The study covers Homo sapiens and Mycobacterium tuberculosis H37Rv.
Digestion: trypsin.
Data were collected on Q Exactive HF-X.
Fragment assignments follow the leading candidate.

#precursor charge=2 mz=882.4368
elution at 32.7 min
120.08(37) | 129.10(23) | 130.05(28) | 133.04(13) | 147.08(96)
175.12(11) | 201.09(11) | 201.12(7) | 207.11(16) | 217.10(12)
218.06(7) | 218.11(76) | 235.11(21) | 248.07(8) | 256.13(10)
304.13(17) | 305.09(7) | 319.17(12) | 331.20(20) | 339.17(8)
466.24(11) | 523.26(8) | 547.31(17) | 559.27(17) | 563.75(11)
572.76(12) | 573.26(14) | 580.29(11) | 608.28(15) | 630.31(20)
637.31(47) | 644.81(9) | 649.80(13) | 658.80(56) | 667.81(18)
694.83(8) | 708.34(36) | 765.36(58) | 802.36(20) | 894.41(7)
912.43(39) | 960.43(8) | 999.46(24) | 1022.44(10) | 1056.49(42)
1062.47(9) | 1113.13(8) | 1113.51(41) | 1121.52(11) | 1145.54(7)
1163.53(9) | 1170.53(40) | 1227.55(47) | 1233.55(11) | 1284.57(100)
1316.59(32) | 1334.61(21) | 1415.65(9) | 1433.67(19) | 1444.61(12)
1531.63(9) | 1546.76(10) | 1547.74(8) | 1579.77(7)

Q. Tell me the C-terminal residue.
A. Glutamine (Q)

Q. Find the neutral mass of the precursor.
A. That works out to 1762.859 Da: (m/z − 1.00728) × 2.

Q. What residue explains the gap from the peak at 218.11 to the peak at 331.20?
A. The peaks are 113.09 apart, matching leucine or isoleucine (L/I) with residue mass 113.08.

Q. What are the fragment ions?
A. 147.08 (y1 +Q), 218.11 (y2 +A), 331.20 (y3 +L), 559.27 (b5), 630.31 (b6 +A), 802.36 (b8 +GD), 960.43 (b10 +GT), 1233.55 (b13 +TTA), 1334.61 (b14 +T), 667.81 (b14++), 1433.67 (b15 +V), 1546.76 (b16 +L), 130.05 (y1-NH3), 201.09 (y2-NH3), 572.76 (b12-H2O++), 608.28 (b13-H2O++), 1316.59 (b14-H2O), 658.80 (b14-H2O++), 708.34 (b15-H2O++), 765.36 (b16-NH3++), 201.12 (int TV), 573.26 (b12-H2O++ 13C)

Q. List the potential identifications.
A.
  KTDDVAGDGTTTATVLAQ (confidence 0.99)

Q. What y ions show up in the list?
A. y1, y2 and y3.

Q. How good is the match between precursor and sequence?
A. The deviation from the calculated m/z of 882.4365 is +0.3 ppm.